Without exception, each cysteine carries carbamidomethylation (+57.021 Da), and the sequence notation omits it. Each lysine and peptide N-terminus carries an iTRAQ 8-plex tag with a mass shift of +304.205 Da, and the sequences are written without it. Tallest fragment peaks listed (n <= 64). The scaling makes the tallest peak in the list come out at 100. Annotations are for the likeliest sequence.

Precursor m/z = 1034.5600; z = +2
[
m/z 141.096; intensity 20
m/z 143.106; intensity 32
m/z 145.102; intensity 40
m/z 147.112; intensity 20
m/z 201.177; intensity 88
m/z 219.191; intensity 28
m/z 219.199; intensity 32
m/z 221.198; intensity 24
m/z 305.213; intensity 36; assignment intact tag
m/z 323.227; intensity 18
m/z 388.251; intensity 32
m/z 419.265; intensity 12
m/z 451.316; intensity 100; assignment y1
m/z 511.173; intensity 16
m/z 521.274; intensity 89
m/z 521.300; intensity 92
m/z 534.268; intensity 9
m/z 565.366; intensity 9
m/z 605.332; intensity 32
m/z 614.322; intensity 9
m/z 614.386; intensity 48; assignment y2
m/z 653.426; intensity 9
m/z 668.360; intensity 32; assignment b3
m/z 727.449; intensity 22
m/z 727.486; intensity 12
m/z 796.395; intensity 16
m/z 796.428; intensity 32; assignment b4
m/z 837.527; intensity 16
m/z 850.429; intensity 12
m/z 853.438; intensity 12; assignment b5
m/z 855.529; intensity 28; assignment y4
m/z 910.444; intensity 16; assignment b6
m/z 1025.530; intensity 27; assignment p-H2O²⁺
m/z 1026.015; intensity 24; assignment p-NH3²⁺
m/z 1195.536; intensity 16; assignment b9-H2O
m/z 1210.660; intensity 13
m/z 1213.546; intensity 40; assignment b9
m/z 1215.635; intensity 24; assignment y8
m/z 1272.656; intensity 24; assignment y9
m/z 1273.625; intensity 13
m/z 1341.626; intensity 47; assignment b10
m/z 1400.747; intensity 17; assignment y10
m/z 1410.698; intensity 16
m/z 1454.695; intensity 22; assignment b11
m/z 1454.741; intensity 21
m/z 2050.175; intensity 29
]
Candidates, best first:
- TDFQGGSSEQLYK	0.99
Modifications: only the fixed ones
Chemical formula: C77[13C]14H142N22[15N]2O30
Cleavages seen: 8 of 12
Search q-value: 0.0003
Observed mass: 2067.105 Da
Order not fixed by the main ion series: T1-F3, S7-E9

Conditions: Taxon: Arachis hypogaea. Experimental condition: run type: fraction series; material: shell; extract: high-pH reversed-phase peptide fraction; itraq channels: mixed treatment conditions. Digested with trypsin. Note that the instrument was TripleTOF 5600.